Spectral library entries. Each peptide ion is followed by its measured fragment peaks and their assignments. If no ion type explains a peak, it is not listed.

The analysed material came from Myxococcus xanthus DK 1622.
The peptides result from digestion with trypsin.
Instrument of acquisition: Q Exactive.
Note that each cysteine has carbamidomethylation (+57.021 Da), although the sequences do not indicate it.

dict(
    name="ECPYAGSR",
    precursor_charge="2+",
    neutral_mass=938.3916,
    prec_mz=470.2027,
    peakList=[
    (70.066, 82, "P immonium"),
    (84.045, 16, "E-H2O immonium"),
    (101.071, 9, "AG-CO internal"),
    (102.056, 20, "a1"),
    (112.087, 2, "R-NH3 immonium"),
    (129.066, 76, "AG internal"),
    (133.044, 6, "C(cam) immonium"),
    (136.076, 7, "Y immonium"),
    (175.119, 13, "y1"),
    (233.129, 28, "PY-CO internal"),
    (261.124, 10, "PY internal"),
    (262.085, 3, "a2"),
    (272.070, 14, "b2-H2O"),
    (290.081, 17, "b2"),
    (319.174, 12, "y3"),
    (325.666, 34, "y6²⁺"),
    (390.209, 34, "y4"),
    (553.273, 22, "y5"),
    (650.326, 100, "y6")
]
)
ID confidence: secure, 99%

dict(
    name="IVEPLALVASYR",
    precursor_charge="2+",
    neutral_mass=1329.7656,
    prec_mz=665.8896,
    peakList=[
    (102.055, 4, "E immonium"),
    (136.076, 10, "Y immonium"),
    (175.119, 11, "y1"),
    (183.149, 35, "PL-CO internal"),
    (185.130, 4, "LA internal"),
    (185.165, 98, "a2"),
    (201.124, 3, "VE-CO internal"),
    (211.145, 21, "PL internal"),
    (213.160, 76, "b2"),
    (229.119, 8, "VE internal"),
    (282.182, 19, "PLA internal"),
    (342.203, 9, "b3"),
    (395.267, 9, "PLAL internal"),
    (425.214, 9, "y3"),
    (495.297, 20, "y9²⁺"),
    (496.251, 27, "y4"),
    (595.319, 39, "y5"),
    (708.404, 36, "y6"),
    (779.440, 49, "y7"),
    (892.518, 19, "y8"),
    (989.578, 100, "y9"),
    (1118.621, 41, "y10"),
    (1217.697, 3, "y11")
]
)
ID confidence: secure, 99%

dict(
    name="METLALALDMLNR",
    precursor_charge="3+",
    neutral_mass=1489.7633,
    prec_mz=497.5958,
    peakList=[
    (104.053, 26, "M immonium"),
    (157.133, 28, "LA-CO internal"),
    (175.119, 25, "y1"),
    (185.129, 19, "LA internal"),
    (229.119, 9, "LD internal"),
    (233.095, 6, "a2"),
    (261.090, 8, "b2"),
    (272.135, 16, "y2-NH3"),
    (286.177, 8, "TLA internal"),
    (289.160, 19, "y2"),
    (344.126, 6, "b3-H2O"),
    (362.140, 5, "b3"),
    (402.246, 34, "y3"),
    (415.218, 10, "ETLA internal"),
    (528.250, 7, "b5-H2O"),
    (533.287, 62, "y4"),
    (546.258, 20, "b5"),
    (648.314, 100, "y5"),
    (659.341, 8, "b6"),
    (761.391, 25, "y6"),
    (832.437, 10, "y7")
]
)
ID confidence: secure, 99%